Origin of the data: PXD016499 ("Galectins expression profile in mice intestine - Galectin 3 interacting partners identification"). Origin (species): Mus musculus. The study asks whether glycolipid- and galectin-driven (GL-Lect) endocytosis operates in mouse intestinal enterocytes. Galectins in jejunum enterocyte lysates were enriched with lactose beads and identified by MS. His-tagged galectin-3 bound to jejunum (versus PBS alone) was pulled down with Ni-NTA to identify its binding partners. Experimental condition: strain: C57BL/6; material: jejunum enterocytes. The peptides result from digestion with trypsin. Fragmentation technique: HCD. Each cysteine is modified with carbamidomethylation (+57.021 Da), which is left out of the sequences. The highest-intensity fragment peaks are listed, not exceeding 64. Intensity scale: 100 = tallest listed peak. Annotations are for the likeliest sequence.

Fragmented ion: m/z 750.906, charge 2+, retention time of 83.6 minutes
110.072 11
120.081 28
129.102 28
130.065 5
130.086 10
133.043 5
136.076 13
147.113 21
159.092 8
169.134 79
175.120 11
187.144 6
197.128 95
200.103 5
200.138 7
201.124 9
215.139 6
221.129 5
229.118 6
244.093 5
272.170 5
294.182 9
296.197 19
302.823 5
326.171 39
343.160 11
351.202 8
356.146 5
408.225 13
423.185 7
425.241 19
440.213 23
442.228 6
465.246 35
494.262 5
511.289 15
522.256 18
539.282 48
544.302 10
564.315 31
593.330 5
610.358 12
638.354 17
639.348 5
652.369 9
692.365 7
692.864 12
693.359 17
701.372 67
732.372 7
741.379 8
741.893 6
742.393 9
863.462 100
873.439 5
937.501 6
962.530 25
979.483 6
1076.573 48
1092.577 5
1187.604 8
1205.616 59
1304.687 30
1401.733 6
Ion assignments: 147.113 y1 +K | 294.182 y2 +F | 351.202 y3 +G | 408.225 y4 +G | 465.246 y5 +G | 564.315 y6 +V | 693.359 y7 +E | 863.462 y9 +LG | 962.530 y10 +V | 1076.573 y11 +N | 1205.616 y12 +E | 1304.687 y13 +V | 1401.733 y14 +P | 701.372 y14 2+ | 197.128 b2 +VP | 296.197 b3 +V | 425.241 b4 +E | 539.282 b5 +N | 638.354 b6 +V | 937.501 b9 +LGE | 129.102 y1-H2O | 130.086 y1-NH3 | 732.372 y8-H2O | 1187.604 y12-H2O | 692.365 y14-H2O 2+ | 692.864 y14-NH3 2+ | 522.256 b5-NH3 | 169.134 a2 | 511.289 a5 | 610.358 a6 | 742.393 parent-NH3 2+ | 201.124 VE-CO internal | 229.118 VE internal | 244.093 EN internal | 326.171 PVE internal | 343.160 VEN internal | 440.213 PVEN internal | 442.228 VENV internal | 652.369 PVENVL internal | 120.081 immonium F
Leading candidate: VPVENVLGEVGGGFK - 99%
Calculated mass: 1499.7984 Da
Share of listed intensity explained: 87%
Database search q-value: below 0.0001
Organism: Mus musculus
Precursor neutral mass: 1499.797 Da
Stretches of unproven order: L7-G8